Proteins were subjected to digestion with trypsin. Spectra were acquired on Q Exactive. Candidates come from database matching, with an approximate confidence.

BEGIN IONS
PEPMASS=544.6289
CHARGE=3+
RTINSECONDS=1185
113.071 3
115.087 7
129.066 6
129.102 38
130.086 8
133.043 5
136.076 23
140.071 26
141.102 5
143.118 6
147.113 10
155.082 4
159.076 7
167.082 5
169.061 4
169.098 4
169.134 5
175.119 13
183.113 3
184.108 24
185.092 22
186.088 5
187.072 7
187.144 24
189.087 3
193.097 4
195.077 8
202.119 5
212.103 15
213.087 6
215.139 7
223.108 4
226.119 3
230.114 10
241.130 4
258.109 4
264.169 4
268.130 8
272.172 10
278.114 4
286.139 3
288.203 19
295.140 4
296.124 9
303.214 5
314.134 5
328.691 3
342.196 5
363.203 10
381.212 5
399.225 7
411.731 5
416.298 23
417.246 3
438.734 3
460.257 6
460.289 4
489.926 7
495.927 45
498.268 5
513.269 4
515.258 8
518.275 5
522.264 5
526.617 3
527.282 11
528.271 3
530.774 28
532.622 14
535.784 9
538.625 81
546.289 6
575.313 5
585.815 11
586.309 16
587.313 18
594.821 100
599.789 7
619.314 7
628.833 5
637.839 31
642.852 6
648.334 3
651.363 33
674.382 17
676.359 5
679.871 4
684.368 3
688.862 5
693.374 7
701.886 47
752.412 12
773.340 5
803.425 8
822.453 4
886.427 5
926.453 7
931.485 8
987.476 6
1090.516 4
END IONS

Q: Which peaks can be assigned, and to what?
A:
129.102	y(1)-H2O
130.086	y(1)-NH3
147.113	y(1)
187.144	int TI-CO
202.119	a(2)
212.103	b(2)-H2O
213.087	b(2)-NH3
215.139	int TI
230.114	b(2)
258.109	int QE
264.169	y(4)-H2O^2
303.214	y(2)
314.134	b(3)-NH3
328.691	y(5)-H2O^2
342.196	b(6)-H2O^2
416.298	y(3)
515.258	int TRQE
527.282	b(5)-H2O
528.271	b(5)-NH3
535.784	y(8)-NH3^2
538.625	p-H2O^3
585.815	y(9)-H2O^2
586.309	y(9)-NH3^2
594.821	y(9)^2
599.789	b(10)-H2O^2
642.852	y(10)-NH3^2
651.363	y(10)^2
674.382	y(5)
684.368	b(6)-NH3
693.374	y(11)-NH3^2
701.886	y(11)^2
752.412	y(12)^2
803.425	y(6)
931.485	y(7)

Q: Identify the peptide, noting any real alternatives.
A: QTTITRQEEEIRK
Estimated confidence: secure

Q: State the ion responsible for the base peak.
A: The signal at m/z 594.821 corresponds to y(9)^2, namely the last 9 residues (TRQEEEIRK), charge 2+.

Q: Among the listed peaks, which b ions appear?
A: b2.

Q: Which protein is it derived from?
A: POF1B helix-loop-helix domain-containing protein (pof1b, A0A671VT07), residues 271 to 283.

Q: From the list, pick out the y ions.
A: y1, y2, y3, y5, y6, y7, y9, y10, y11 and y12.